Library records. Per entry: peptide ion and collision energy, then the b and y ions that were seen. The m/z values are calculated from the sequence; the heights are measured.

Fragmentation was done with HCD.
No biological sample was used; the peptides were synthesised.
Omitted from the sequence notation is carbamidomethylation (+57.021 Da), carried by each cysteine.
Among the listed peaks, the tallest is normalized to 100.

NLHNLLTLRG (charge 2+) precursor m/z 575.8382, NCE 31
228.1343 6 b2+
232.1404 3 y2+
345.2245 2 y3+
365.1932 21 b3+
446.2722 12 y4+
460.2716 1 b8++
462.2747 100 y8++
479.2361 7 b4+
518.8167 10 y9++
538.3222 4 b9++
559.3562 15 y5+
592.3202 6 b5+
672.4403 18 y6+
705.4042 2 b6+
786.4832 54 y7+
923.5421 24 y8+

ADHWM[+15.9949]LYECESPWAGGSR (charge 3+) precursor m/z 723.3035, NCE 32
175.1190 11 y1+
262.1510 2 y2+
317.1588 1 y6++
319.1725 4 y3+
324.1302 8 b3+
329.1261 1 b5++
365.6852 33 y7++
376.1939 31 y4+
385.6682 2 b6++
409.2012 5 y8++
447.2310 44 y5+
467.1998 2 b7++
510.2096 9 b4+
531.7211 4 b8++
611.7365 2 b9++
633.3104 29 y6+
657.2449 22 b5+
730.3631 100 y7+
770.3290 28 b6+
817.3951 40 y8+
933.3923 18 b7+
946.4377 14 y9+
1062.4349 20 b8+
1106.4684 9 y10+
1222.4656 4 b9+
1235.5110 5 y11+
1351.5082 3 b10+
1438.5402 3 b11+

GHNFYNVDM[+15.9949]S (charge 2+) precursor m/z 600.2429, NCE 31
195.0876 86 b2+
253.0853 77 y2+
309.1306 61 b3+
367.1562 11 b6++
368.1122 58 y3+
416.6905 17 b7++
456.1990 44 b4+
467.1806 17 y4+
474.2039 20 b8++
619.2623 59 b5+
733.3052 100 b6+
832.3737 83 b7+
947.4006 89 b8+

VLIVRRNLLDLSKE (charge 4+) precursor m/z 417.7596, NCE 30
148.0604 36 y1+
213.1598 7 b2+
276.1554 12 y2+
363.1874 9 y3+
426.2823 3 b7++
448.2649 3 y11+++
476.2715 6 y4+
482.8244 5 b8++
485.9596 62 y12+++
523.6543 100 y13+++
596.8799 20 b10++
696.9379 2 b12++

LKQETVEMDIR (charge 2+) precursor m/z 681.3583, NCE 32
175.1190 17 y1+
242.1863 30 b2+
288.2030 100 y2+
370.2449 17 b3+
403.2299 6 y3+
499.2875 2 b4+
534.2704 14 y4+
624.8163 23 y10++
663.3130 26 y5+
762.3815 18 y6+
863.4291 38 y7+
992.4717 55 y8+
1074.5135 7 b9+
1120.5303 92 y9+

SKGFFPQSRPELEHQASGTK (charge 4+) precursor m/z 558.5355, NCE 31
147.1128 10 y1+
216.1343 20 b2+
248.1605 2 y2+
273.1557 2 b3+
305.1819 2 y3+
364.6879 8 y7++
392.2140 7 y4+
420.2242 3 b4+
463.2511 12 y5+
518.2722 1 b9++
523.2656 2 y14+++
547.6108 1 b14+++
550.2725 8 y10++
555.6165 64 y15+++
567.2925 3 b5+
590.2971 3 b15+++
591.3097 12 y6+
604.6393 27 y16+++
613.9761 2 b16+++
631.3198 2 b11++
642.9868 1 b17+++
661.9939 1 b18+++
672.6693 16 y18+++
676.8495 1 y12++
687.8619 2 b12++
720.3655 7 y13++
728.3686 8 y7+
752.3832 7 b13++
784.3948 13 y14++
820.9126 4 b14++
832.9212 100 y15++
857.4112 2 y8+
884.9419 1 b15++
906.4554 16 y16++
1196.5906 1 y11+

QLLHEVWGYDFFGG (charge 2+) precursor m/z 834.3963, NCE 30
133.0608 8 y2+
242.1499 8 b2+
280.1292 85 y3+
355.2340 9 b3+
427.1976 9 y4+
453.7452 7 b7++
482.2560 11 b8++
492.2929 15 b4+
563.7877 4 b9++
694.8353 5 b11++
720.4039 100 b6+
906.4832 58 b7+
948.3887 5 y8+
963.5047 47 b8+
1126.5680 24 b9+
1241.5950 82 b10+
1388.6633 43 b11+

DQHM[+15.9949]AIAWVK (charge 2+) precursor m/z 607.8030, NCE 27
147.1128 44 y1+
244.0928 11 b2+
246.1812 20 y2+
381.1517 21 b3+
485.2160 11 b8++
486.2602 100 y8++
503.2976 15 y4+
528.1871 11 b4+
550.2895 18 y9++
687.4188 15 y6+
712.3083 17 b6+
783.3454 23 b7+
834.4542 27 y7+
969.4247 23 b8+
971.5131 17 y8+
1068.4932 11 b9+

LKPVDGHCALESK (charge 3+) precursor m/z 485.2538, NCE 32
147.1128 19 y1+
234.1448 59 y2+
242.1863 28 b2+
363.1874 9 y3+
422.7027 7 y7++
451.2134 14 y8++
476.2715 10 y4+
508.7269 71 y9++
547.3086 12 y5+
558.2611 29 y10++
606.7875 100 y11++
610.8082 1 b11++
670.8350 3 y12++
707.3392 23 y6+
844.3982 7 y7+
901.4196 20 y8+
1016.4466 79 y9+
1115.5150 14 y10+

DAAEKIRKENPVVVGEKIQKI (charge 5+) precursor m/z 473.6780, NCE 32
132.1019 33 y1+
187.0713 83 b2+
251.1734 4 y4++
258.1085 15 b3+
260.1969 37 y2+
305.5272 2 y8+++
315.2209 6 y5++
379.7422 4 y6++
385.8754 2 b10+++
387.1510 4 b4+
388.2554 17 y3+
408.2529 69 y7++
418.2263 44 b11+++
451.2491 21 b12+++
456.7667 4 b8++
457.7871 100 y8++
501.3395 17 y4+
507.3213 98 y9++
517.2947 12 b14+++
521.2880 17 b9++
556.8555 6 y10++
578.3094 98 b10++
579.3161 19 b16+++
617.3789 4 y16+++
626.8359 12 b11++
629.4344 13 y5+
676.3701 29 b12++
725.9042 13 b13++
726.9247 4 y13++
775.4385 4 b14++
815.4985 88 y7+
914.5670 21 y8+
1013.6354 4 y9+